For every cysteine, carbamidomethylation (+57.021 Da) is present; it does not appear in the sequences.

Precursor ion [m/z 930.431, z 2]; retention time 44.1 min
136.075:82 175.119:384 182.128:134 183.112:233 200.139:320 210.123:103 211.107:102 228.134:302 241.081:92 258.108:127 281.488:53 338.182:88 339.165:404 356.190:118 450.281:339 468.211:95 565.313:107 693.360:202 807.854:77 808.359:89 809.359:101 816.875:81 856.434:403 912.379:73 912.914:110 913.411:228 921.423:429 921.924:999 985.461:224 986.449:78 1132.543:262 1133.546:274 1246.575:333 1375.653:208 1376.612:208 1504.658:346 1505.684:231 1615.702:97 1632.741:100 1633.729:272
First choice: QVQEENFEYQDFKR (99%)
Modified residues: none | Calculated mass: 1858.8486 Da | From protein: Kinesin-like protein KIF14 (KIF14, Q15058) | Protein positions: 1482-1495 | Order taken from the database: Q1-V2, F12-K13
Peak assignments:
136.075 82 immonium Y
175.119 384 y1
182.128 134 ?
183.112 233 ?
200.139 320 a2
210.123 103 b2-H2O
211.107 102 b2-NH3
228.134 302 b2
241.081 92 ?
258.108 127 int(QE)
281.488 53 ?
338.182 88 b3-H2O
339.165 404 b3-NH3
356.190 118 b3
450.281 339 y3
468.211 95 b4-NH3
565.313 107 y4
693.360 202 y5
807.854 77 y12-H2O^2+
808.359 89 y12-NH3^2+
809.359 101 ?
816.875 81 y12^2+
856.434 403 y6
912.379 73 ?
912.914 110 ?
913.411 228 ?
921.423 429 precursor-H2O^2+
921.924 999 precursor-NH3^2+
985.461 224 y7
986.449 78 ?
1132.543 262 y8
1133.546 274 y8 isotope
1246.575 333 y9
1375.653 208 y10
1376.612 208 ?
1504.658 346 y11
1505.684 231 ?
1615.702 97 y12-NH3
1632.741 100 y12
1633.729 272 ?

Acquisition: The sample was obtained from Homo sapiens. For digestion, trypsin was used. The peptide ions were fragmented by HCD.